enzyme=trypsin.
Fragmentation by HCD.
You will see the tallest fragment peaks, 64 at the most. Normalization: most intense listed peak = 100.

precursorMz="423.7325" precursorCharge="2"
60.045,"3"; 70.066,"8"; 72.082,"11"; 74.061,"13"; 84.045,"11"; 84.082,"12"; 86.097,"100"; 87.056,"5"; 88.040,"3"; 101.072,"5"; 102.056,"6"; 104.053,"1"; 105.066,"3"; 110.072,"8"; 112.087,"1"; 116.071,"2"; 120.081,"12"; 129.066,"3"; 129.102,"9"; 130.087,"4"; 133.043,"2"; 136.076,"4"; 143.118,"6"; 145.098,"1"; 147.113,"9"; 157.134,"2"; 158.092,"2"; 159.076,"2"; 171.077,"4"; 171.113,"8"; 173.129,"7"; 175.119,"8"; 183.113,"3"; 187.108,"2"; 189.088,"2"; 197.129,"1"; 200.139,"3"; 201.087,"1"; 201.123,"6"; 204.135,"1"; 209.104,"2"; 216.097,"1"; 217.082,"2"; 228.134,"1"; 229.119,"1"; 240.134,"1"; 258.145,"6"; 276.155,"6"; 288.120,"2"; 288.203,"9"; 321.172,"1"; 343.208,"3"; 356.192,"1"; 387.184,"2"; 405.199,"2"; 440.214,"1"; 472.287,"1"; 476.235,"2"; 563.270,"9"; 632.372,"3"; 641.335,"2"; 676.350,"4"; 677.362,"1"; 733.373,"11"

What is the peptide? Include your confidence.
LGLSAEEK, very high

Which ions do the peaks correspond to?
147.113 y1+ +K | 276.155 y2+ +E | 405.199 y3+ +E | 476.235 y4+ +A | 563.270 y5+ +S | 676.350 y6+ +L | 733.373 y7+ +G | 171.113 b2+ +LG | 129.102 y1-H2O+ | 130.087 y1-NH3+ | 258.145 y2-H2O+ | 387.184 y3-H2O+ | 143.118 a2+ | 159.076 int SA | 173.129 int LS-CO | 183.113 int LS-H2O | 201.087 int AE | 201.123 int LS | 288.120 int SAE | 60.045 imm S | 84.045 imm E-H2O | 84.082 imm K-NH3 | 86.097 imm L/I | 102.056 imm E

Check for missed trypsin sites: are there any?
No.

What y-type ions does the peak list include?
y1, y2, y3, y4, y5, y6 and y7.

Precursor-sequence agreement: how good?
Calc. m/z 423.7320, error +1.2 ppm.

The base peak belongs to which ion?
For m/z 86.097, the assignment is imm L/I: the immonium ion of leucine or isoleucine.